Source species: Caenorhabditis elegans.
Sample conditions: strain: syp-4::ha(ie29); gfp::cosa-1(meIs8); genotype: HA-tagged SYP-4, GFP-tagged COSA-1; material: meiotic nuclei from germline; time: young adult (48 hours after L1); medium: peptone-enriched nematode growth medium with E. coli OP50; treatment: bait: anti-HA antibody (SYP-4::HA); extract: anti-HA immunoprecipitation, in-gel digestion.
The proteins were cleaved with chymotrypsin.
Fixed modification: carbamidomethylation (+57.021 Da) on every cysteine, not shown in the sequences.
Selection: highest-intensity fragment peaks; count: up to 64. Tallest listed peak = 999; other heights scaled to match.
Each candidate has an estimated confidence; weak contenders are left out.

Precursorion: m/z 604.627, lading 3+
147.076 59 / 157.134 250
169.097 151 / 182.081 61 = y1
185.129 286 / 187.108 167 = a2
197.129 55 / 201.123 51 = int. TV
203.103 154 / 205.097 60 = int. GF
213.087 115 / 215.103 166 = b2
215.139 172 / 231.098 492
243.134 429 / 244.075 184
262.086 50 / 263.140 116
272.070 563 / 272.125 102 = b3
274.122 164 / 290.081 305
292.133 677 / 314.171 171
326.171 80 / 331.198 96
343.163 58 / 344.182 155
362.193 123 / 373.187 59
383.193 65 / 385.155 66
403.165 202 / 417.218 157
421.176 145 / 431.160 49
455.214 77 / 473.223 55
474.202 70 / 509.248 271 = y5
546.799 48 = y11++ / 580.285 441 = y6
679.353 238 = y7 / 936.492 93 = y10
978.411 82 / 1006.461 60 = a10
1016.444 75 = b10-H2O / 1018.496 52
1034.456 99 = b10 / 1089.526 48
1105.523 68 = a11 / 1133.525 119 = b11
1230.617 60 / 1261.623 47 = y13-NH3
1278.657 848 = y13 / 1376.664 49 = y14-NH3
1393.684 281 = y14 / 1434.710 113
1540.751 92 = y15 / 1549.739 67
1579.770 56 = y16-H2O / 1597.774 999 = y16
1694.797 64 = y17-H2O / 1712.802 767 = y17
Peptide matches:
#1 VDGFDGERGTVVAGGRGY: high
Calculated mass: 1810.8598 Da; Backbone bonds with an ion: 12 of 17; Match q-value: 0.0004; Source protein: Probable serine--tRNA ligase, cytoplasmic (sars-1, Q18678); Position in protein: 177-194; Precursor neutral mass: 1810.859 Da; Order taken from the database: G6-E7, G9-T10, G14-G17